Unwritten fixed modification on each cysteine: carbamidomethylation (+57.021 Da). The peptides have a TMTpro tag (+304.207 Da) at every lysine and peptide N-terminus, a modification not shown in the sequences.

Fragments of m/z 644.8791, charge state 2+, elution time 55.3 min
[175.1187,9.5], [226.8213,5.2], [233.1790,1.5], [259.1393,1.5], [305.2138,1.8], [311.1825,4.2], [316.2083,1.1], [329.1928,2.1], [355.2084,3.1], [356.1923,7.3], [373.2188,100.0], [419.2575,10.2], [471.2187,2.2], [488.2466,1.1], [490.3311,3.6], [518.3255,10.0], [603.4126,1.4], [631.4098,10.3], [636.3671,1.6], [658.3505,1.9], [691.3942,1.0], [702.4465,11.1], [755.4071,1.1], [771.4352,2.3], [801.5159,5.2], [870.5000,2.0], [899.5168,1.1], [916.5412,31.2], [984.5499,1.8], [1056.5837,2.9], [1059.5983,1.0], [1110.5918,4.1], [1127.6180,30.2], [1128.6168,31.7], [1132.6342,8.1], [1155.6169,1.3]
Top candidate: NVLAVDPTR
Reliability: almost certain
Mods: only the fixed ones
Theoretical neutral mass: 1287.7471 Da
Intensity explained: 69%
Backbone bonds with an ion: 7 of 8
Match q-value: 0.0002
Precursor neutral mass: 1287.744 Da
Fragment matches:
[175.1187,9.5] y1, [226.8213,5.2] ?, [233.1790,1.5] ?, [259.1393,1.5] y2-17, [305.2138,1.8] whole tag, [311.1825,4.2] ?, [316.2083,1.1] ?, [329.1928,2.1] ?, [355.2084,3.1] y3-18, [356.1923,7.3] y3-17, [373.2188,100.0] y3, [419.2575,10.2] b1, [471.2187,2.2] y4-17, [488.2466,1.1] y4, [490.3311,3.6] a2, [518.3255,10.0] b2, [603.4126,1.4] a3, [631.4098,10.3] b3, [636.3671,1.6] prec-17^2, [658.3505,1.9] y6, [691.3942,1.0] ?, [702.4465,11.1] b4, [755.4071,1.1] ?, [771.4352,2.3] y7, [801.5159,5.2] b5, [870.5000,2.0] y8, [899.5168,1.1] b6-17, [916.5412,31.2] b6, [984.5499,1.8] ?, [1056.5837,2.9] ?, [1059.5983,1.0] ?, [1110.5918,4.1] ?, [1127.6180,30.2] ?, [1128.6168,31.7] ?, [1132.6342,8.1] ?, [1155.6169,1.3] ?

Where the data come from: Digestion of the proteins employed trypsin. Mass spectrometer: Orbitrap Fusion Lumos.